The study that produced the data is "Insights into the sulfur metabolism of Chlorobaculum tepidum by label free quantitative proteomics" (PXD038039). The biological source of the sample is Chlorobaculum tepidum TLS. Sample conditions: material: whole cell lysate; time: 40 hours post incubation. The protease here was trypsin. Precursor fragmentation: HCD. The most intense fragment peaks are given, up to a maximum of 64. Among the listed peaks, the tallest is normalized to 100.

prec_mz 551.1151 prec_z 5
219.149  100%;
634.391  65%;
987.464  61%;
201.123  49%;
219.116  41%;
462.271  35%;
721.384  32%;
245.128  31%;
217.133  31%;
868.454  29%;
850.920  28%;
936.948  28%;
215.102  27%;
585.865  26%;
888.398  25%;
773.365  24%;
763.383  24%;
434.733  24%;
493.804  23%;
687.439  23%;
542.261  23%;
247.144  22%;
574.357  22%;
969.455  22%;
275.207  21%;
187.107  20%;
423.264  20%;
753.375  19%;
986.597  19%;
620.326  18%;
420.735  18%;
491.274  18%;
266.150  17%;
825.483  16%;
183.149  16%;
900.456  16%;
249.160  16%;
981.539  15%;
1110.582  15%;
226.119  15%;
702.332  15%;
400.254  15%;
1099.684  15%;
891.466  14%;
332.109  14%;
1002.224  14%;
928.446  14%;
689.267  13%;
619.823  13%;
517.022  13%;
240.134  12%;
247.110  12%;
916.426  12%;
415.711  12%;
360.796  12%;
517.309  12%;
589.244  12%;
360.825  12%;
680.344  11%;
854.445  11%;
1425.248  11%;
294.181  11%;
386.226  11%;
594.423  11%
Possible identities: {"VFPTKPPFAEIEQPAIGNKIEAVKK": 0.90}
Chemical formula: C129H207N31O35
Calculated mass: 2750.5371 Da
Precursor mass error: +0.7 ppm
Intensity explained: 27%
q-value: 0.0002
From protein: Heterodisulfide reductase, subunit A/hydrogenase, delta subunit, putative (CT0867, Q8KE25)
Position in protein: 186-210
Organism: Chlorobaculum tepidum
Fragment assignments: a2+ (219.149), y12++ (634.391), y11++ (585.865), y9++ (493.804), y6+ (687.439), int PPFAE (542.261), b2+ (247.144), y5+ (574.357), y2+ (275.207), y12+++ (423.264), y9+ (986.597), y10+ (1099.684)